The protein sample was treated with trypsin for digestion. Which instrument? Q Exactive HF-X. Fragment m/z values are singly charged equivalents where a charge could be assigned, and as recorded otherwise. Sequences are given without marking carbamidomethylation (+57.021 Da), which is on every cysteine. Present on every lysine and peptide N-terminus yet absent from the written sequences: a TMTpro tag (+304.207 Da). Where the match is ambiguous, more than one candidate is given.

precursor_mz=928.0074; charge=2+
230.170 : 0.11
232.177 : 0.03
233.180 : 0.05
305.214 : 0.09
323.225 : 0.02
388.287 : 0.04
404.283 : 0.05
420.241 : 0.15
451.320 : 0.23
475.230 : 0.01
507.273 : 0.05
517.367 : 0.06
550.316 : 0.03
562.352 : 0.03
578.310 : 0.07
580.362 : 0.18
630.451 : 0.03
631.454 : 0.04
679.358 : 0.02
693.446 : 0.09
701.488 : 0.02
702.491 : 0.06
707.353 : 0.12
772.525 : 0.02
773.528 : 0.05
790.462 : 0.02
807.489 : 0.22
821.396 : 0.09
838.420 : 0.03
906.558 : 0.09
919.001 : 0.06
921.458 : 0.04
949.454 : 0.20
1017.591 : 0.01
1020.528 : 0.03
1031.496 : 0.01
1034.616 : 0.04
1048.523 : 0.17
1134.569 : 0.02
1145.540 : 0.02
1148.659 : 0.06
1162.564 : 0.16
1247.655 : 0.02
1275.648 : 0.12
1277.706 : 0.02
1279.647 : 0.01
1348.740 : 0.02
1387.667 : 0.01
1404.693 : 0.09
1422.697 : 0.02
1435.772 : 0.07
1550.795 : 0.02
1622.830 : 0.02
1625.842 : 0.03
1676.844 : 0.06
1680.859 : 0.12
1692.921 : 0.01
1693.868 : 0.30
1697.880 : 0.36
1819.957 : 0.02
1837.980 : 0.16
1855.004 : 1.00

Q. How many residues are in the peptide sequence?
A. The peptide is 11 residues long.

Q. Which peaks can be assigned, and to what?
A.
m/z 451.32: y1 +K
m/z 580.36: y2 +E
m/z 693.45: y3 +I
m/z 807.49: y4 +N
m/z 906.56: y5 +V
m/z 1034.62: y6 +Q
m/z 1148.66: y7 +N
m/z 1277.71: y8 +E
m/z 1348.74: y9 +A
m/z 1435.77: y10 +S
m/z 420.24: b1 +D
m/z 507.27: b2 +S
m/z 578.31: b3 +A
m/z 707.35: b4 +E
m/z 821.40: b5 +N
m/z 949.45: b6 +Q
m/z 1048.52: b7 +V
m/z 1162.56: b8 +N
m/z 1275.65: b9 +I
m/z 1404.69: b10 +E
m/z 562.35: y2-H2O
m/z 790.46: y4-NH3
m/z 1017.59: y6-NH3
m/z 1031.50: b7-NH3
m/z 1145.54: b8-NH3
m/z 1387.67: b10-NH3
m/z 550.32: a3
m/z 679.36: a4
m/z 921.46: a6
m/z 1020.53: a7
m/z 1134.57: a8
m/z 1247.66: a9
m/z 919.00: precursor-H2O 2+
m/z 1855.00: precursor
m/z 305.21: tag ion

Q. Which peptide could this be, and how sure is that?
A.
* DSAENQVNIEK [99%]

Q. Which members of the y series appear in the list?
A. y1, y2, y3, y4, y5, y6, y7, y8, y9 and y10.